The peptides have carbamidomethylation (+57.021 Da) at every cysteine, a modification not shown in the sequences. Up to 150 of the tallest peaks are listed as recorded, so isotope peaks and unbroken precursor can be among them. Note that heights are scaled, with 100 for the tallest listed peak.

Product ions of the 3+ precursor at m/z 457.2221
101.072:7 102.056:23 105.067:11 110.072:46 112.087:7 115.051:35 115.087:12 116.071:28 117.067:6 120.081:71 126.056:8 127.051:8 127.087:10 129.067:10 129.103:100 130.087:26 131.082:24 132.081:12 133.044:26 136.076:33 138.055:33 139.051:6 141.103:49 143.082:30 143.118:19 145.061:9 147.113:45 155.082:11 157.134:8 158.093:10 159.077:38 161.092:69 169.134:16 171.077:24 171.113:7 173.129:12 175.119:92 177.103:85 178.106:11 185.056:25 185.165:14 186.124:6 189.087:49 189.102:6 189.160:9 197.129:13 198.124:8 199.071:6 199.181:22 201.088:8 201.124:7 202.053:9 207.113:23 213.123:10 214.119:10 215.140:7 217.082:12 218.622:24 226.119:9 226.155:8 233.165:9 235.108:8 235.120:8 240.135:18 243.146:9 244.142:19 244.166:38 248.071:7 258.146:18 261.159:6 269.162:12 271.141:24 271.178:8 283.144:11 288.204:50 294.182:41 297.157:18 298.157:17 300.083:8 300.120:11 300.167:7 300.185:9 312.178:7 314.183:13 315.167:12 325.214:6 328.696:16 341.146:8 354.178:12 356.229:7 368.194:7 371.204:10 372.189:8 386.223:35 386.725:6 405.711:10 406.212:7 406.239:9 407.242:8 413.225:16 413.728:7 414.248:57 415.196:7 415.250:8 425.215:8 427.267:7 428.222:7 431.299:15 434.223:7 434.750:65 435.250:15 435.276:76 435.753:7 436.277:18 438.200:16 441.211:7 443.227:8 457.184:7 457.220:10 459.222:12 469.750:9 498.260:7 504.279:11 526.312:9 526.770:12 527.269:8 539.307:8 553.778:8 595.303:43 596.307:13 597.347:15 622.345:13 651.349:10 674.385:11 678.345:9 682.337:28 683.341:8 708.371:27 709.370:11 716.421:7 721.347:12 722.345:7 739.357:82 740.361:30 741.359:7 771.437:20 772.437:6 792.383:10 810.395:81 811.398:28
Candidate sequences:
1) TSEK[+114.0429]AGSCFIR: 99%
Modifications: a diglycine remnant of ubiquitin on K4
Formula: C56H92N18O20S
Calculated mass: 1368.6456 Da
Precursor mass error: -0.8 ppm
Protein match: Probable phospholipid-transporting ATPase IIB (ATP9B, O43861)
Location: 255-265
Species: Homo sapiens
Precursor neutral mass: 1368.644 Da
Order taken from the database: T1-S2
Marked peaks: 175.119 [y1]; 739.357 [y6]; 810.395 [y7]; 435.276 [y3]; 120.081 [F immonium]; 161.092 [a2]; 288.204 [y2]; 189.087 [b2]; 595.303 [y4]; 740.361 [y6 iso1]; 811.398 [y7 iso1]; 682.337 [y5]; 133.044 [C(cam) immonium]; 171.077 [b2-H2O]; 102.056 [E immonium]; 436.277 [y3 iso1]; 596.307 [y4 iso1]; 459.222 [internal SEK[+114.0429]]; 721.347 [y6-H2O]; 526.770 [y8++]; 300.120 [b3-H2O]; 371.204 [internal K[+114.0429]AG]; 158.093 [y1-NH3]; 457.220 [parent+++]; 792.383 [y7-H2O]; 683.341 [y5 iso1]; 443.227 [internal EK[+114.0429]A]; 527.269 [y8++ iso1]; 425.215 [internal EK[+114.0429]A-H2O]; 271.178 [y2-NH3]; 441.211 [internal SEK[+114.0429]-H2O]; 741.359 [y6 iso2]; 112.087 [R-NH3 immonium]; 722.345 [y6-H2O iso1]

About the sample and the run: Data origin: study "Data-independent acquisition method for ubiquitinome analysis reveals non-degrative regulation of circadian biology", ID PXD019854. Taxonomy: Homo sapiens. Recorded for this sample: strain: U2OS; material: cells; treatment: MG132 (proteasome inhibitor); dose: 10 µM; time: 4 h; medium: DMEM with 10% fetal bovine serum; extract: diGly (K-ε-GG) antibody enrichment; fraction: pool P2. For digestion, trypsin was used. The instrument in this experiment was Q Exactive; ions were fragmented by HCD.